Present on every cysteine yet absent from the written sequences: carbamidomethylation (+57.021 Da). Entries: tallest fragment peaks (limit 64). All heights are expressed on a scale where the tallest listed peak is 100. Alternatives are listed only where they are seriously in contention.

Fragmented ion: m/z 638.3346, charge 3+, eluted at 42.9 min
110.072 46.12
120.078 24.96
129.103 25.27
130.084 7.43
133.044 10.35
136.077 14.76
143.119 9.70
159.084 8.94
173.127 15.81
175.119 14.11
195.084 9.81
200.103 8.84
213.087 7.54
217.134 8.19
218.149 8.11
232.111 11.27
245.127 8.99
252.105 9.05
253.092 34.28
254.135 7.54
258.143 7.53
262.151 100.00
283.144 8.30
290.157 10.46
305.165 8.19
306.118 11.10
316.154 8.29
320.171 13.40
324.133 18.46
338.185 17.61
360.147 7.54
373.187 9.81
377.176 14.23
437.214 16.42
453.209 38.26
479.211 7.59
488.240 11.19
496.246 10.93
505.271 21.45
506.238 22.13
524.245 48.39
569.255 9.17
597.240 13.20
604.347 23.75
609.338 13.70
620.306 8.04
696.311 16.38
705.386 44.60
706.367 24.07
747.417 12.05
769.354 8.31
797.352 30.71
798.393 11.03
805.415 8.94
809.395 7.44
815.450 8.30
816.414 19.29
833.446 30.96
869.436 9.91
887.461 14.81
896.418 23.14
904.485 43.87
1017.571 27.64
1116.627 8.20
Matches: {"SLHDALCVLAQTVKDSR": "99%"}
Bond coverage: 13 of 16
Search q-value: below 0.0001
Annotated peaks: 175.12 (y1), 262.15 (y2), 377.18 (y3), 505.27 (y4), 604.35 (y5), 705.39 (y6), 833.45 (y7), 904.49 (y8), 1017.57 (y9), 1116.63 (y10), 338.19 (b3), 453.21 (b4), 524.25 (b5), 797.35 (b7), 896.42 (b8), 245.13 (y2-NH3), 360.15 (y3-NH3), 488.24 (y4-NH3), 816.41 (y7-NH3), 887.46 (y8-NH3), 320.17 (b3-H2O), 506.24 (b5-H2O), 496.25 (b9-H2O(2+)), 173.13 (a2), 200.10 (int AQ), 253.09 (int HD), 373.19 (int LCV), 437.21 (int LHDA), 110.07 (H immonium), 133.04 (C(cam) immonium)

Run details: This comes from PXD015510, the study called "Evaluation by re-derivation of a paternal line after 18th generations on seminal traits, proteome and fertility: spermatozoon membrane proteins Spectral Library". The sample was obtained from Oryctolagus cuniculus cuniculus. Sample conditions: strain: paternal line R; material: spermatozoa. The digesting enzyme was trypsin. Which instrument? TripleTOF 5600.